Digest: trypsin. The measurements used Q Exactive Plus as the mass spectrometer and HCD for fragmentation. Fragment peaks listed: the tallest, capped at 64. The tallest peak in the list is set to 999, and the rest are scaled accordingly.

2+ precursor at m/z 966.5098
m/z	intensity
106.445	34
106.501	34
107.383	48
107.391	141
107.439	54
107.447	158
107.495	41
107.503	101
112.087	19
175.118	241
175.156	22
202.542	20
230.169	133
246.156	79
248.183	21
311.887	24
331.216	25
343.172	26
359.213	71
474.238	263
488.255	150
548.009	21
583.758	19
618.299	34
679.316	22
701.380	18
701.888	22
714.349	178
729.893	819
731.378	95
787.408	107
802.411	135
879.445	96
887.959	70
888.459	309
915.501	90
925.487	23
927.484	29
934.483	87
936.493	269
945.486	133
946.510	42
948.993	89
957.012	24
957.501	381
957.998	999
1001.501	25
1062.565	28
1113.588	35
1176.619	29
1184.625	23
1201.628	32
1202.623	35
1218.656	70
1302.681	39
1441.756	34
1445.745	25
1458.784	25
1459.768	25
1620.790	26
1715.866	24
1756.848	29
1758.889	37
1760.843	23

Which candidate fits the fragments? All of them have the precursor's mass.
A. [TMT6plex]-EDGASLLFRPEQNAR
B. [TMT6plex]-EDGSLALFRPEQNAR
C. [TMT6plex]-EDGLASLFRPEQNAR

(B)
Matched fragment ions of the b and y series: 15 for A, 18 for B and 15 for C.

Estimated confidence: 0.99
Fragment ions: 112.087 [immonium R-NH3], 175.118 [y1], 230.169 [cleaved tag], 246.156 [y2], 331.216 [a1], 343.172 [y3-NH3], 359.213 [b1], 474.238 [b2], 488.255 [y4], 618.299 [b4], 701.380 [y12 2+], 701.888 [y12 2+ isotope], 714.349 [y6], 729.893 [y13 2+], 731.378 [b5], 787.408 [y14 2+], 802.411 [b6], 879.445 [b14 2+], 915.501 [b7], 957.501 [precursor-H2O 2+], 957.998 [precursor-NH3 2+], 1062.565 [b8], 1113.588 [y9-NH3], 1184.625 [y10-NH3], 1201.628 [y10], 1202.623 [y10 isotope], 1218.656 [b9], 1441.756 [y13-NH3], 1458.784 [y13]